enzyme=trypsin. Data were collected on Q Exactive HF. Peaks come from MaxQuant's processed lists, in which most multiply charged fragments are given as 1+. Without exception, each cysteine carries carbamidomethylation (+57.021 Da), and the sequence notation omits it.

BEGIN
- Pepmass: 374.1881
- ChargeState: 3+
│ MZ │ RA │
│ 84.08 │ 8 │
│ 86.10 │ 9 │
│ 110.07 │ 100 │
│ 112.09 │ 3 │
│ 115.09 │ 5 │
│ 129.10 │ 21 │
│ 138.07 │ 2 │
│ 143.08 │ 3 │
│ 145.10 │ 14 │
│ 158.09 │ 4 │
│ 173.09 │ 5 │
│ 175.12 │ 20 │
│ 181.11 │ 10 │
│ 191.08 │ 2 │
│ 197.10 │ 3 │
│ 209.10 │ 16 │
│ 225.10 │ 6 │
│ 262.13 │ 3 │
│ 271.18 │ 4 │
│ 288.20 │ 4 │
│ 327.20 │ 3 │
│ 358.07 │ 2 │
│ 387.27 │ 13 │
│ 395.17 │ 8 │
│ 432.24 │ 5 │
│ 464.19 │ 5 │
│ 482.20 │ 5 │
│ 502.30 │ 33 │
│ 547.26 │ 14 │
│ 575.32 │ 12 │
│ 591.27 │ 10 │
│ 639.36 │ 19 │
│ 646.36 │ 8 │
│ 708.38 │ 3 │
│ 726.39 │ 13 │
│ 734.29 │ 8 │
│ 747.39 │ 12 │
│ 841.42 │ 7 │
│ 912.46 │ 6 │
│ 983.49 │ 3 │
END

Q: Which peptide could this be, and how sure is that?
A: HAADSHDVIR
Match confidence: 99%
Alternatives: none close

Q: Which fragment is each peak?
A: 86.10 [immonium L/I] | 110.07 [immonium H] | 112.09 [immonium R-NH3] | 115.09 [AA-CO internal] | 143.08 [AA internal] | 158.09 [y1-NH3] | 175.12 [y1] | 181.11 [a2] | 197.10 [SH-CO internal] | 209.10 [b2] | 225.10 [SH internal] | 262.13 [b3-H2O] | 271.18 [y2-NH3] | 288.20 [y2] | 387.27 [y3] | 395.17 [b4] | 464.19 [b5-H2O] | 482.20 [b5] | 502.30 [y4] | 639.36 [y5] | 708.38 [y6-H2O] | 726.39 [y6] | 734.29 [b7] | 841.42 [y7] | 912.46 [y8] | 983.49 [y9]

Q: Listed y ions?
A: y1, y2, y3, y4, y5, y6, y7, y8 and y9.

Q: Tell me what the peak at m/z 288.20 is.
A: Ion: y2. m/z: 288.20. Corresponds to the last 2 residues (IR), charge 1+.